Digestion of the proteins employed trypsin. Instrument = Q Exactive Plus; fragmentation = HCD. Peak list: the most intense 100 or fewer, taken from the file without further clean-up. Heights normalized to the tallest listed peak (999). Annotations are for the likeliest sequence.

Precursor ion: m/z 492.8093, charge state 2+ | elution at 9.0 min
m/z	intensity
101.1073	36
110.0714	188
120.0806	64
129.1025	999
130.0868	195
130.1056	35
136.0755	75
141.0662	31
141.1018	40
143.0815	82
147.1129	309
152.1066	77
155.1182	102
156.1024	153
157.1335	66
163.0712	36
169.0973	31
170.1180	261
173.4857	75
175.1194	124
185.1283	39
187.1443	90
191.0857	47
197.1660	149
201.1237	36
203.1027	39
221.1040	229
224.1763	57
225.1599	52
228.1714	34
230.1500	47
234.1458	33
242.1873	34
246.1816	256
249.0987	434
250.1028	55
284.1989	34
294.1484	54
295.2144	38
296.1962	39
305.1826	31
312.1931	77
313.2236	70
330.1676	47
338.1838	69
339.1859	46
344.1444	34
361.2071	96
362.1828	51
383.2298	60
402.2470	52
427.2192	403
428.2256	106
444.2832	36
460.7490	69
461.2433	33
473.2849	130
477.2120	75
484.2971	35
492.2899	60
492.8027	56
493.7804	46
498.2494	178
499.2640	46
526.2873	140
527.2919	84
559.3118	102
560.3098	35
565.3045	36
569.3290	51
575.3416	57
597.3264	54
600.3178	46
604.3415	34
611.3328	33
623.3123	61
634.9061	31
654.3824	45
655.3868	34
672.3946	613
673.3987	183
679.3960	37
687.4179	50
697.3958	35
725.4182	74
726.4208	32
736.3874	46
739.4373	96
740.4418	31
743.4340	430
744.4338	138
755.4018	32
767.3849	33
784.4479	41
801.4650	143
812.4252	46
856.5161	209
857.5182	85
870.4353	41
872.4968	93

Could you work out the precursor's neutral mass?
Subtract 1.00728 from the m/z and multiply the result by 2: 983.604 Da.

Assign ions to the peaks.
a1+ 101.1073, y1-H2O+ 129.1025, y1-NH3+ 130.0868, y1-H2O+ M+1 130.1056, y1+ 147.1129, b2-H2O+ 224.1763, b2-NH3+ 225.1599, y2-H2O+ 228.1714, b2+ 242.1873, y2+ 246.1816, b3-H2O+ 295.2144, b3-NH3+ 296.1962, b3+ 313.2236, y3+ 361.2071, int(APK[hydroxyisobutyryl]) 383.2298, int(PK[hydroxyisobutyryl]D) 427.2192, int(PK[hydroxyisobutyryl]D) M+1 428.2256, parent-NH3++ 484.2971, int(PK[hydroxyisobutyryl]DV) 526.2873, int(PK[hydroxyisobutyryl]DV) M+1 527.2919, y4+ 575.3416, y5-H2O+ 654.3824, y5-H2O+ M+1 655.3868, y5+ 672.3946, y5+ M+1 673.3987, y6-H2O+ 725.4182, y6-H2O+ M+1 726.4208, b6+ 739.4373, b6+ M+1 740.4418, y6+ 743.4340, y6+ M+1 744.4338, y7+ 856.5161, y7+ M+1 857.5182

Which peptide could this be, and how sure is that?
{"KLAPK[hydroxyisobutyryl]DVK": "probable, 90%"}

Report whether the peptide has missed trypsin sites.
The number of missed sites is 1: after K1.